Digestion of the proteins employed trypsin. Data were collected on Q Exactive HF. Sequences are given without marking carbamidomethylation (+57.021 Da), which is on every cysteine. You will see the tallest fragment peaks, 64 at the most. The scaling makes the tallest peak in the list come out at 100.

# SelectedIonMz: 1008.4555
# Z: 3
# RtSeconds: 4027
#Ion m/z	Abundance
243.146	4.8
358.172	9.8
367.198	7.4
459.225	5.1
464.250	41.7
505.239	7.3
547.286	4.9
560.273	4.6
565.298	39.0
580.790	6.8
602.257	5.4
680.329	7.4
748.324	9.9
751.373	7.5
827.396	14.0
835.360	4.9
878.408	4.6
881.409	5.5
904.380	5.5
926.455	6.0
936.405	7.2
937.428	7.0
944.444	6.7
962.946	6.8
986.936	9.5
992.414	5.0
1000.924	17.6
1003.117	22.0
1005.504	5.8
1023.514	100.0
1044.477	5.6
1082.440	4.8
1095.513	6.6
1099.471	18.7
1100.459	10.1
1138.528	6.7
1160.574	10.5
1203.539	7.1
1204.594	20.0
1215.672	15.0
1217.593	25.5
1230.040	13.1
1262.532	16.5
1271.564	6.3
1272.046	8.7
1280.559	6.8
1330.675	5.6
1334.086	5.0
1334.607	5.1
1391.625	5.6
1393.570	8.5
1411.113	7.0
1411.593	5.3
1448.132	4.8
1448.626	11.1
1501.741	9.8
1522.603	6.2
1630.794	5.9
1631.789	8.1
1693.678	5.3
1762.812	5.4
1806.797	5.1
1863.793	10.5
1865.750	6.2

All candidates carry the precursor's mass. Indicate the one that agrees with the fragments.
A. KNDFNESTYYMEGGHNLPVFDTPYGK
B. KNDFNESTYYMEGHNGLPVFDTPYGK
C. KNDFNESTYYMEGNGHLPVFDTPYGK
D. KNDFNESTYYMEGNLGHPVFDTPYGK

KNDFNESTYYMEGNLGHPVFDTPYGK (D). Matched b and y ions per candidate: 28 for A, 28 for B, 30 for C and 34 for D.

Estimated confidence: 0.99
Marked peaks:
* 367.198 = y3
* 464.250 = y4
* 565.298 = y5
* 680.329 = y6
* 827.396 = y7
* 926.455 = y8
* 1023.514 = y9
* 1160.574 = y10
* 580.790 = y10++
* 1217.593 = y11
* 1330.675 = y12
* 1501.741 = y14
* 751.373 = y14++
* 1630.794 = y15
* 881.409 = y16++
* 962.946 = y17++
* 1044.477 = y18++
* 1138.528 = y20++
* 1448.132 = y25++
* 243.146 = b2
* 358.172 = b3
* 505.239 = b4
* 748.324 = b6
* 835.360 = b7
* 936.405 = b8
* 1099.471 = b9
* 1262.532 = b10
* 1393.570 = b11
* 1522.603 = b12
* 1693.678 = b14
* 1863.793 = b16
* 1000.924 = b17++
* 1230.040 = b21++
* 1280.559 = b22++
* 547.286 = y5-H2O
* 1005.504 = y9-H2O
* 602.257 = b5-NH3
* 1082.440 = b9-NH3
* 992.414 = b17-NH3++
* 1271.564 = b22-H2O++
* 1272.046 = b22-NH3++
* 459.225 = int(PVFD)
* 560.273 = int(PVFDT)
* 1448.626 = y25++ isotope
* 1631.789 = y15 isotope